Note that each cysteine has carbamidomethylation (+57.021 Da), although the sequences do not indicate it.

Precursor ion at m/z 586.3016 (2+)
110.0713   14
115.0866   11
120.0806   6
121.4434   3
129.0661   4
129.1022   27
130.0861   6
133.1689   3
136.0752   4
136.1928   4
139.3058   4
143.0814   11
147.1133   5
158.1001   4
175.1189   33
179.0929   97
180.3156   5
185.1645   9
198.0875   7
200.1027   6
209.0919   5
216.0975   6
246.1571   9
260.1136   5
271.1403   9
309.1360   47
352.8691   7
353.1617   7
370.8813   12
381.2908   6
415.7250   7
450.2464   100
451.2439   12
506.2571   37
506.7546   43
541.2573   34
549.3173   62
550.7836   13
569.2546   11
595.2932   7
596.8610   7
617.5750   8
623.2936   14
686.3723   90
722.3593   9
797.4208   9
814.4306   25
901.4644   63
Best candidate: AAQSQHVGFAR, high
Elemental formula: C50H78N18O15
Calculated mass: 1170.5894 Da
Intensity explained: 62%
Protein: Zinc finger MYM-type protein 4 (ZMYM4, Q5VZL5)
Observed mass: 1170.589 Da
Marked peaks:
110.0713   14 <imm. H>
115.0866   11 <a2>
120.0806   6 <imm. F>
121.4434   3 <?>
129.0661   4 <?>
129.1022   27 <?>
130.0861   6 <?>
133.1689   3 <?>
136.0752   4 <?>
136.1928   4 <?>
139.3058   4 <?>
143.0814   11 <b2>
147.1133   5 <?>
158.1001   4 <?>
175.1189   33 <y1>
179.0929   97 <?>
180.3156   5 <?>
185.1645   9 <?>
198.0875   7 <QS-H2O internal>
200.1027   6 <AQ internal>
209.0919   5 <?>
216.0975   6 <QS internal>
246.1571   9 <y2>
260.1136   5 <?>
271.1403   9 <b3>
309.1360   47 <?>
352.8691   7 <?>
353.1617   7 <?>
370.8813   12 <?>
381.2908   6 <?>
415.7250   7 <?>
450.2464   100 <y4>
451.2439   12 <?>
506.2571   37 <y9-H2O++>
506.7546   43 <y9-NH3++>
541.2573   34 <?>
549.3173   62 <y5>
550.7836   13 <y10++>
569.2546   11 <?>
595.2932   7 <a6>
596.8610   7 <?>
617.5750   8 <?>
623.2936   14 <b6>
686.3723   90 <y6>
722.3593   9 <b7>
797.4208   9 <?>
814.4306   25 <y7>
901.4644   63 <y8>

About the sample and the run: Sampled organism(s): Homo sapiens. For these spectra the fragmentation method was HCD.